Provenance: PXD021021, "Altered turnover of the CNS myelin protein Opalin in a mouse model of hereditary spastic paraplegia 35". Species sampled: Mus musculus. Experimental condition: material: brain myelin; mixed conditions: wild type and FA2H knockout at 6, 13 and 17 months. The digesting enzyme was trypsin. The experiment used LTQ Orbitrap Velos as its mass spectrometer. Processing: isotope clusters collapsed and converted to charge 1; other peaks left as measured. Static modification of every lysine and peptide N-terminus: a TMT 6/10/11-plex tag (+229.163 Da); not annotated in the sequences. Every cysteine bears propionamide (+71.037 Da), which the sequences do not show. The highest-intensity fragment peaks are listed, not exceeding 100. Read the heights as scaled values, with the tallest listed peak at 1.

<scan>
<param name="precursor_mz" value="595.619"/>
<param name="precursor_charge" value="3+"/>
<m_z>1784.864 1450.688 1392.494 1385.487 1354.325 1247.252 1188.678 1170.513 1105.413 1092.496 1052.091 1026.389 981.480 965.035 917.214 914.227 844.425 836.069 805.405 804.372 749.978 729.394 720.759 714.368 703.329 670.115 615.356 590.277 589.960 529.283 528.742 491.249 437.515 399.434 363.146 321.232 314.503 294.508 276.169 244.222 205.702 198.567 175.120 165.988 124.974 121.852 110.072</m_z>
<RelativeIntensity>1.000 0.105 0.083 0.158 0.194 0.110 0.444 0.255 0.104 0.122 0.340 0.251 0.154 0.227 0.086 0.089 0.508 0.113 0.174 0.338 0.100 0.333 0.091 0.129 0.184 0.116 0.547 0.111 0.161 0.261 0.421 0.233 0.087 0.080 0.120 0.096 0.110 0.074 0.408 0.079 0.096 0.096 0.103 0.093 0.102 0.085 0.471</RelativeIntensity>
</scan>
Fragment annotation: 175.120 is y(1); 276.169 is y(2); 615.356 is y(5); 729.394 is y(6); 844.425 is y(7); 981.480 is y(8); 491.249 is y(8)^2; 529.283 is b(3); 703.329 is b(4); 804.372 is b(5); 528.742 is b(7)^2; 1170.513 is b(8); 1784.864 is parent; 110.072 is imm H
Peptide: SPDCTHDNPLETR
Estimated confidence: near certain
Calculated monoisotopic mass: 1783.8362 Da | Share of listed intensity explained: 54% | Cleavages seen: 8 of 12 | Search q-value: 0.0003 | Protein: Sodium/potassium-transporting ATPase subunit alpha-3 (Atp1a3, Q6PIC6) | Location: 218-230 | Precursor neutral mass: 1783.835 Da | Order not shown by the fragments: S1-D3, P9-E11